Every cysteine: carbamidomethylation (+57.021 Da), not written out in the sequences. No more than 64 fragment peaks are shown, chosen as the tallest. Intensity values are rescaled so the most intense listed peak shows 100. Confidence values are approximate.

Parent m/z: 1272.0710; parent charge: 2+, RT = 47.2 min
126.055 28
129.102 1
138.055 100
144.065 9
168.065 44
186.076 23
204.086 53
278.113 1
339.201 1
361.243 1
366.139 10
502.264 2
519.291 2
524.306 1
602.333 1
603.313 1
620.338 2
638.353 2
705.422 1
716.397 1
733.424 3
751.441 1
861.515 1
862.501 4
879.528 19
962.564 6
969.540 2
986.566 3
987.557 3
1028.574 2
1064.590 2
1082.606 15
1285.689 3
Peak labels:
361.243,y3
524.306,y4
638.353,y5
751.441,y6
519.291,b4
620.338,b5
733.424,b6
129.102,y1-H2O
339.201,b3-NH3
502.264,b4-NH3
602.333,b5-H2O
603.313,b5-NH3
716.397,b6-NH3
705.422,a6
138.055,HexNAc fragment oxonium
144.065,HexNAc fragment oxonium
168.065,HexNAc-2H2O oxonium
186.076,HexNAc-H2O oxonium
204.086,HexNAc oxonium
366.139,HexHexNAc oxonium
879.528,Y0
1082.606,Y1
1285.689,Y2
278.113,int NY
Proposed peptide: KLN[Glycan:HexNAc5Hex4]YTLK
Probability correct: 0.90
Modifications: an N-glycan of composition HexNAc5Hex4 on N3
Theoretical neutral mass: 2542.1307 Da
Share of listed intensity explained: 85%
Backbone bonds with an ion: 6 of 6
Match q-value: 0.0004
From protein: Aminopeptidase N (Anpep, P97449)
Position in protein: 126-132
Organism: Mus musculus
Neutral mass: 2542.127 Da
Stretches of unproven order: none

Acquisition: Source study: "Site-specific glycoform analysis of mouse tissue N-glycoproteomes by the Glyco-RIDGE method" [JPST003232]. Sampled organism(s): Mus musculus. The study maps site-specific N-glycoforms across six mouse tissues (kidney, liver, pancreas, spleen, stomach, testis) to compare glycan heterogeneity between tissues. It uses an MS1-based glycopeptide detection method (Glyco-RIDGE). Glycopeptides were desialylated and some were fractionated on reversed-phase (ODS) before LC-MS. Recorded for this sample: material: kidney. Proteins were cut into peptides with trypsin. Acquired on LTQ Orbitrap Velos.